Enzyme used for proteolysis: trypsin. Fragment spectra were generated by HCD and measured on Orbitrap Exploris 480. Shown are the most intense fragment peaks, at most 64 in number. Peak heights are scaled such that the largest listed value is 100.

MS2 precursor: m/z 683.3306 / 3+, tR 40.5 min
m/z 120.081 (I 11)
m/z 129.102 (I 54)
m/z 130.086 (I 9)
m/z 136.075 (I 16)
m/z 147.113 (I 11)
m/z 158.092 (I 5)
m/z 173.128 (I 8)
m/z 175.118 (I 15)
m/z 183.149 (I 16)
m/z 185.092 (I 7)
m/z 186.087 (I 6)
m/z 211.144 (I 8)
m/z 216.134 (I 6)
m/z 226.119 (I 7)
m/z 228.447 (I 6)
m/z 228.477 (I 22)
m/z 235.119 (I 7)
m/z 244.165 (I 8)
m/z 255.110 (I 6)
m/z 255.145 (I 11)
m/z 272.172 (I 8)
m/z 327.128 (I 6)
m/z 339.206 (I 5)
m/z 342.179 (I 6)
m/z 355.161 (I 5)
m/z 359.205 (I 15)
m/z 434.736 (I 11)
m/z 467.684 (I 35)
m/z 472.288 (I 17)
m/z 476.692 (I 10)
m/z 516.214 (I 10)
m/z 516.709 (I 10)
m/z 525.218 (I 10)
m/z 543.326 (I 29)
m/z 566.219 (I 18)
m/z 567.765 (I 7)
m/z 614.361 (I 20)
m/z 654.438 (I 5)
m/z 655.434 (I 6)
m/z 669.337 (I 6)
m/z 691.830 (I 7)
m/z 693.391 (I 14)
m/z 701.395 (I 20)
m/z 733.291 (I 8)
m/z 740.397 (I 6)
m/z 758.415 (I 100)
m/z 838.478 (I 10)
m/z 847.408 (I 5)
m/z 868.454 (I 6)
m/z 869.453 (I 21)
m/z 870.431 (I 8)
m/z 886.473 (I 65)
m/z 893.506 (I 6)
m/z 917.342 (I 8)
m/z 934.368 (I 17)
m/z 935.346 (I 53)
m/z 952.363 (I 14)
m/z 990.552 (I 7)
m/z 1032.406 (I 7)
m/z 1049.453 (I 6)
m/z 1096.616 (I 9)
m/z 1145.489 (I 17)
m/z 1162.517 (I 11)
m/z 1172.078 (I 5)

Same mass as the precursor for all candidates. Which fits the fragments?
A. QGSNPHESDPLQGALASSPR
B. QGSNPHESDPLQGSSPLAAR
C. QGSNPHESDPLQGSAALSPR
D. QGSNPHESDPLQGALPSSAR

The answer is C. Looking at matched b and y ions, we get 12 for A, 11 for B, 14 for C and 10 for D.

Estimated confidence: 99%
Ions assigned: 175.12 -> y1 | 272.17 -> y2 | 359.21 -> y3 | 472.29 -> y4 | 543.33 -> y5 | 614.36 -> y6 | 701.40 -> y7 | 758.42 -> y8 | 886.47 -> y9 | 1096.62 -> y11 | 186.09 -> b2 | 476.69 -> b9(2+) | 525.22 -> b10(2+) | 1162.52 -> b11 | 255.15 -> y2-NH3 | 342.18 -> y3-NH3 | 740.40 -> y8-H2O | 868.45 -> y9-H2O | 869.45 -> y9-NH3 | 434.74 -> y9-H2O(2+) | 255.11 -> b3-H2O | 733.29 -> b7-NH3 | 934.37 -> b9-H2O | 935.35 -> b9-NH3 | 467.68 -> b9-H2O(2+) | 1032.41 -> b10-NH3 | 516.21 -> b10-H2O(2+) | 516.71 -> b10-NH3(2+) | 1145.49 -> b11-NH3 | 158.09 -> a2 | 183.15 -> internal PL-CO | 185.09 -> internal SP | 211.14 -> internal PL | 235.12 -> internal PH | 566.22 -> internal PHESD